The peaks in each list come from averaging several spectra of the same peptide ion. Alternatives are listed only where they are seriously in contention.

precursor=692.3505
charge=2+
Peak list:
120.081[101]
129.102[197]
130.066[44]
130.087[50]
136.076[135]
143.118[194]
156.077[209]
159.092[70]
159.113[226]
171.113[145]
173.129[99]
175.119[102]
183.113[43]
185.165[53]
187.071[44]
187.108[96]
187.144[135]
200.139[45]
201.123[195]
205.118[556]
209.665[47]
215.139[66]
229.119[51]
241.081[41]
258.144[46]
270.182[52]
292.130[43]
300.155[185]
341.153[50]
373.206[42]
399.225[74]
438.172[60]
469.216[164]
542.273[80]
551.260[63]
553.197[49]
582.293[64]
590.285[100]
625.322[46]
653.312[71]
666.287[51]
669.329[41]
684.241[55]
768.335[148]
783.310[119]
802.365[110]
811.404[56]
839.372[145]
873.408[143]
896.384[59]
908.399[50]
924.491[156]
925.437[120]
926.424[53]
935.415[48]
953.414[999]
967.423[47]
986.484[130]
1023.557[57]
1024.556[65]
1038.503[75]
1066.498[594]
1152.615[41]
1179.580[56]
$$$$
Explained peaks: a2 (143.118) | b2 (171.113) | IS-CO internal (173.129) | IS-H2O internal (183.113) | DA internal (187.071) | y2-H2O (187.108) | IS internal (201.123) | y2 (205.118) | b3 (270.182) | HDAN internal (438.172) | a6 (625.322) | b6 (653.312) | b7 (768.335) | b8 (839.372) | b9 (953.414) | a10 (1038.503) | b10 (1066.498) | b11 (1179.580)
Suggested sequence: AVVMDHDANIISV
How sure: high, 99%
Mods: none; Chemical formula: C59H98N16O20S; Theoretical neutral mass: 1382.6864 Da; Matched intensity: 48%

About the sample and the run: This sample is of Escherichia coli origin. The peptide ions were fragmented by HCD.